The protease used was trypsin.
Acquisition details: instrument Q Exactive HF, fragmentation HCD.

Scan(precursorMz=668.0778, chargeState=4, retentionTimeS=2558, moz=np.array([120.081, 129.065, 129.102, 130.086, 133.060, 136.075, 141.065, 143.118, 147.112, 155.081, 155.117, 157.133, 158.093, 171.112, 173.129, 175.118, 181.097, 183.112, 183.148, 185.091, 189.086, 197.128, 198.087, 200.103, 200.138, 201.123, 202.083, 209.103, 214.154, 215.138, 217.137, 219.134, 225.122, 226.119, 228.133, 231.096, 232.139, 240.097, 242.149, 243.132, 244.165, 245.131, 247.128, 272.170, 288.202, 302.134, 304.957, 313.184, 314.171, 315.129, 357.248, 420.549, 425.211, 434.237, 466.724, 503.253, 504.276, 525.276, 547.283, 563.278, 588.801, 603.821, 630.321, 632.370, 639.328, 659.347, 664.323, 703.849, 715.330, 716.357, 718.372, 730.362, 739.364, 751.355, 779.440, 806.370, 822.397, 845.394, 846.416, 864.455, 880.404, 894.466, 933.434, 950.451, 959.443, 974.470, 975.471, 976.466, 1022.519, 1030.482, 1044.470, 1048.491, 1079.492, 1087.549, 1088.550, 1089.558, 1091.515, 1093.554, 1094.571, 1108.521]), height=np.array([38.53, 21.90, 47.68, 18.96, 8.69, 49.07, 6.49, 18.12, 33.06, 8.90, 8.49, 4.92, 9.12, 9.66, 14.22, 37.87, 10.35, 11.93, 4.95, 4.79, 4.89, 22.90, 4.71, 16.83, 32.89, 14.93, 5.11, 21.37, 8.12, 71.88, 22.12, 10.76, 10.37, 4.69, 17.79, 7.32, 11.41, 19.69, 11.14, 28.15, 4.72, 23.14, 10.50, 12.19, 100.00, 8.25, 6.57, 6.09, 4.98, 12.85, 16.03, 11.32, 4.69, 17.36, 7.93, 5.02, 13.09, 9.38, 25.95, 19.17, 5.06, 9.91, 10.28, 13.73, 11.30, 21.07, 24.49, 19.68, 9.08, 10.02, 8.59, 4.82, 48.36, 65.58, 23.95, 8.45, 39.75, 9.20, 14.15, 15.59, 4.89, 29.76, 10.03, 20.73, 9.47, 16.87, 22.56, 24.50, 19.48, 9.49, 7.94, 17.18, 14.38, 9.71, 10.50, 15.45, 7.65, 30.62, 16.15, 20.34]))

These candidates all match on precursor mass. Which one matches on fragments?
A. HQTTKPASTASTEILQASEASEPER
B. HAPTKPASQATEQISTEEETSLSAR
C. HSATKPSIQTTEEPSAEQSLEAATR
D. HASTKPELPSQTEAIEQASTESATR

Select D (HASTKPELPSQTEAIEQASTESATR).

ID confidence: 0.99
Identified fragments:
y1-NH3+: 158.093
y1+: 175.118
b2+: 209.103
int. TEA: 302.134
int. EAI: 314.171
y4+: 434.237
y9-H2O++: 466.724
b5+: 525.276
y5+: 563.278
b11++: 588.801
b12-H2O++: 630.321
b12++: 639.328
y6+: 664.323
b13++: 703.849
b14-H2O++: 730.362
b14++: 739.364
y7+: 751.355
y8+: 822.397
b8+: 864.455
y9-NH3+: 933.434
y9+: 950.451
y10+: 1079.492